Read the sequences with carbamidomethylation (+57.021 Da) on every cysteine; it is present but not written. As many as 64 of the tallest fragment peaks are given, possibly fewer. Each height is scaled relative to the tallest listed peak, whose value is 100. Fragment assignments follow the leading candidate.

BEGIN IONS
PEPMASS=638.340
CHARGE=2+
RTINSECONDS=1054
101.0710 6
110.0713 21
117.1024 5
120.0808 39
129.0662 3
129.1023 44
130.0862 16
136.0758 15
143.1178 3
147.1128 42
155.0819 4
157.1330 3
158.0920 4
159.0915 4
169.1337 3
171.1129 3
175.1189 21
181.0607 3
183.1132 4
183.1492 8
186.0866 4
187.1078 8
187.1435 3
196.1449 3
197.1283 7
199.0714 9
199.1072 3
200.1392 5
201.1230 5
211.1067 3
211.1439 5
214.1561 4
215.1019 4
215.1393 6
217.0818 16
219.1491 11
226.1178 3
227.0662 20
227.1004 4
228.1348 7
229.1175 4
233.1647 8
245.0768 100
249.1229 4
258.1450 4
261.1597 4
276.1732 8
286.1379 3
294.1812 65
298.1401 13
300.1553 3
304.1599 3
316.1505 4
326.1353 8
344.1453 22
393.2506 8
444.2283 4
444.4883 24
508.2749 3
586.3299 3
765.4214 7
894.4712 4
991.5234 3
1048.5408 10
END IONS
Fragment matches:
175.1189 y(1) +R
765.4214 y(6)
894.4712 y(7) +E
991.5234 y(8) +P
1048.5408 y(9) +G
228.1348 b(2) +VQ
158.0920 y(1)-NH3
211.1067 b(2)-NH3
200.1392 a(2)
101.0710 imm(Q)
136.0758 imm(Y)
Shortlist:
1. VQGPESYNILR: moderate
Precursor neutral mass: 1274.665 Da

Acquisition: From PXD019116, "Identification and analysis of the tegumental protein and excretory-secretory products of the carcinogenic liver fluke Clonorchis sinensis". The study covers Rattus norvegicus and Clonorchis sinensis. Proteins in urea lysis buffer were acetone precipitated, reduced, alkylated and trypsin digested, then desalted on Strata X SPE. NanoLC (EASY-nLC 1000, C18) coupled to an LTQ Orbitrap Elite, data-dependent top-20 HCD. Recorded for this sample: time: adult stage. Proteins were proteolysed with trypsin. The measurements were made on LTQ Orbitrap Elite.